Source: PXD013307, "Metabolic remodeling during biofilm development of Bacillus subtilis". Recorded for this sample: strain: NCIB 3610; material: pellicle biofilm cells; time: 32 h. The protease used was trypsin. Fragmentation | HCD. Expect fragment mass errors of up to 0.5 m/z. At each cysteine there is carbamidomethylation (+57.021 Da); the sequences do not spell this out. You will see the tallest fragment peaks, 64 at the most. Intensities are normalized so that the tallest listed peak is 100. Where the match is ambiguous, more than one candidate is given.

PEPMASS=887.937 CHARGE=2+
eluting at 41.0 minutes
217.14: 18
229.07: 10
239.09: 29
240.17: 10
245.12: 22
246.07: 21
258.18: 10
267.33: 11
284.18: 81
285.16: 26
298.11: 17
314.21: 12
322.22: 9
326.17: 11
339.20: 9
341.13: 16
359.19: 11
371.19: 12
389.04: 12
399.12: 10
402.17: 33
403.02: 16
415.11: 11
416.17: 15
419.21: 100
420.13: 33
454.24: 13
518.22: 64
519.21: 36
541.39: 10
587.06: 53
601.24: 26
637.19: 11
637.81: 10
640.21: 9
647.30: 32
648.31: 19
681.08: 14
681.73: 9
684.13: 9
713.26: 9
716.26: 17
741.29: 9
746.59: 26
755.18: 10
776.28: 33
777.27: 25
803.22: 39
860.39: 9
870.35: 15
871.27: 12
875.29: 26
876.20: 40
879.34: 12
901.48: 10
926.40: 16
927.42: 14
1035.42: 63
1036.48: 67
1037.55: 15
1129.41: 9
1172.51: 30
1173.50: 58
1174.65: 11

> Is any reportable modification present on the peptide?
Modifications to report: none.

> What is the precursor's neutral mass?
The value is 1773.859 Da, the product of (m/z − 1.00728) and 2.

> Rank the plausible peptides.
GIIMSTHCVEEVPFR
How sure: 99%

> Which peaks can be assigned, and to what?
322.22: y2, 419.21: y3, 518.22: y4, 647.30: y5, 776.28: y6, 875.29: y7, 1035.42: y8, 1172.51: y9, 587.06: y9(2+), 803.22: y13(2+), 284.18: b3, 415.11: b4, 402.17: y3-NH3, 420.13: y3+i

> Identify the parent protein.
UPF0302 protein YpiB (ypiB, P54390), residues 57 to 71.

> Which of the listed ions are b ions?
b3 and b4.

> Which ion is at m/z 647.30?
m/z 647.30 is due to y5, that is, the last 5 residues (EVPFR), charge 1+.

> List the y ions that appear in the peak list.
y2, y3, y4, y5, y6, y7, y8, y9 and y13.